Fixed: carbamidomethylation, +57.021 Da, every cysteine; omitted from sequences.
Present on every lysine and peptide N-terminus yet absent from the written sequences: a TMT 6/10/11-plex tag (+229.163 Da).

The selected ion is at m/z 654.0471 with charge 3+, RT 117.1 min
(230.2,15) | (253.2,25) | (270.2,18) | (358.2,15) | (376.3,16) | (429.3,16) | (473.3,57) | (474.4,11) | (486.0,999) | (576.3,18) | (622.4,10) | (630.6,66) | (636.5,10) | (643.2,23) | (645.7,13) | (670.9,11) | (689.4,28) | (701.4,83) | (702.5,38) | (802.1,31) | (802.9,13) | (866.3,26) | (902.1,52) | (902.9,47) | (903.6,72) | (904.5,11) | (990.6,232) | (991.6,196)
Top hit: QAFIWDLRPMPK
Posterior probability: 99%
Competing matches: none found
Monoisotopic mass: 1959.1170 Da; Share of listed intensity explained: 72%; Bonds covered: 6 of 11; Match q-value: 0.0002; Protein match: WD40 repeat protein (PAPYR_5930, A0ABQ8UIX0); Protein positions: 347-358; Observed mass: 1959.119 Da; Residues the ladder does not order: A2-I4, W5-D6, L7-R8, P9-M10
Explained peaks:
486.0: y6²⁺
990.6: b6
701.4: y4
630.6: b8²⁺
473.3: y2
702.5: y4 iso1
802.1: y11²⁺
689.4: b4
376.3: y1
474.4: y2 iso1

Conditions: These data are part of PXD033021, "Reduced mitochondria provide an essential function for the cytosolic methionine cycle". Taxon: Paratrimastix pyriformis. Conditions of this sample: material: cells; tmt channels: differential centrifugation subcellular fractions (LOPIT). Protein digestion was performed with trypsin. Fragmentation by CID; spectra measured on Orbitrap Fusion. Fragments were measured at unit resolution, so match them within 0.5 m/z.